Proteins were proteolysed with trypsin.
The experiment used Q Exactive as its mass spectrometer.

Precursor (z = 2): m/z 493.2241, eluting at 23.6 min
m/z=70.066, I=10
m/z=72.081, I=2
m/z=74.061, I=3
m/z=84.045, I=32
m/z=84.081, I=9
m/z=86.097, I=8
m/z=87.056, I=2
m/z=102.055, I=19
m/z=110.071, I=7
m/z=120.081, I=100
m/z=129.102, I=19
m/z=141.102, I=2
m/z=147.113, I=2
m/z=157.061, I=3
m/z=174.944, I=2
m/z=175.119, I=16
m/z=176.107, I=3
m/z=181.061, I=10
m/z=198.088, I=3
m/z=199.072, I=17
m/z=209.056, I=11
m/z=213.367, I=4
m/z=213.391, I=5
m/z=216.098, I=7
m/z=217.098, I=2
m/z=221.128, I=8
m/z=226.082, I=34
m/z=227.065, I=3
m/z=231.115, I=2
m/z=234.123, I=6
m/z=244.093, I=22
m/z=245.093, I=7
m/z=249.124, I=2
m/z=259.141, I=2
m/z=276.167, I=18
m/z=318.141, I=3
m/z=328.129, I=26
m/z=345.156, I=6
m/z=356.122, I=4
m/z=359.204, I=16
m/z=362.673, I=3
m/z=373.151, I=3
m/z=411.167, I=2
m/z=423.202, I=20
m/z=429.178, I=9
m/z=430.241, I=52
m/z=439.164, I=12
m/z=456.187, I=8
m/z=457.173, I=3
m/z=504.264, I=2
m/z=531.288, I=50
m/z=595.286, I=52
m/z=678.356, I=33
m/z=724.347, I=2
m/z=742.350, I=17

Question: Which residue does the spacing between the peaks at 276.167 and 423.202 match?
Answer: For a gap of 147.035, the match is methionine (M) with oxidation, with residue mass 147.035.

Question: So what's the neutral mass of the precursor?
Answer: With 1.00728 as the proton mass, (m/z − 1.00728) × 2 = 984.434 Da.

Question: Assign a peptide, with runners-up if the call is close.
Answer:
  ENFTAM[+15.9949]TR, probability 99%

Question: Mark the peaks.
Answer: {"T immonium": 74.061, "E-H2O immonium": 84.045, "N immonium": 87.056, "a1": 102.055, "F immonium": 120.081, "y1": 175.119, "a2": 216.098, "internal FT-CO": 221.128, "b2-H2O": 226.082, "b2-NH3": 227.065, "internal FT-H2O": 231.115, "b2": 244.093, "internal FT": 249.124, "y2-NH3": 259.141, "y2": 276.167, "y3-CH4SO": 359.204, "y6-H2O²⁺": 362.673, "b3-H2O": 373.151, "y3": 423.202, "y4-CH4SO": 430.241, "y5-CH4SO": 531.288, "y5": 595.286, "y6-CH4SO": 678.356, "y6-H2O": 724.347, "y6": 742.350}

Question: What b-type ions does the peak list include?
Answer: b2.

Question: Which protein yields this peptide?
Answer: Malate dehydrogenase (DPMN_087877, A0A9D4QVX1), residues 150 to 157; number of other genes with the same peptide: 1.